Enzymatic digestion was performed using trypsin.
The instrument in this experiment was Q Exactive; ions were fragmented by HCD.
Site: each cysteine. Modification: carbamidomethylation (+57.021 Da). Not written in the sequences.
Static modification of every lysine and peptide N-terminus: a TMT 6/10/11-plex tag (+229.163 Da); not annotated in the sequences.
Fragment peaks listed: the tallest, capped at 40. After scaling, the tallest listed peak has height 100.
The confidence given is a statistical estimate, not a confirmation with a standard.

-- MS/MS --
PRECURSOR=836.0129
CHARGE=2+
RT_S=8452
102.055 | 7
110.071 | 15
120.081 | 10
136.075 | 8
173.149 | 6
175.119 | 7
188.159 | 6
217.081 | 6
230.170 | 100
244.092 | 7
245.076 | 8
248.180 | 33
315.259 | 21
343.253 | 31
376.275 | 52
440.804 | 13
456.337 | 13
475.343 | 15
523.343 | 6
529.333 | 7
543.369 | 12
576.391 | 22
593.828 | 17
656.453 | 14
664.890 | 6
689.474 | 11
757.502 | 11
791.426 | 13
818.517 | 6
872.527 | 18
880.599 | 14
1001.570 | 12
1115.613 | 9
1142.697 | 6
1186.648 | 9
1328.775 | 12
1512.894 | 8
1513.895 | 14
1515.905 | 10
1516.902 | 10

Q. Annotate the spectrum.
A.
ion	m/z
y_1 +K	376.275
y_2 +F	523.343
y_3 +K	880.599
y_5 +FD	1142.697
y_6 +W	1328.775
y_6++	664.890
b_1 +I	343.253
b_2 +W	529.333
b_4 +FD	791.426
a_1	315.259
F immonium	120.081
whole tag	230.170

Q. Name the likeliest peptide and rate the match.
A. IWFDKFK (99%)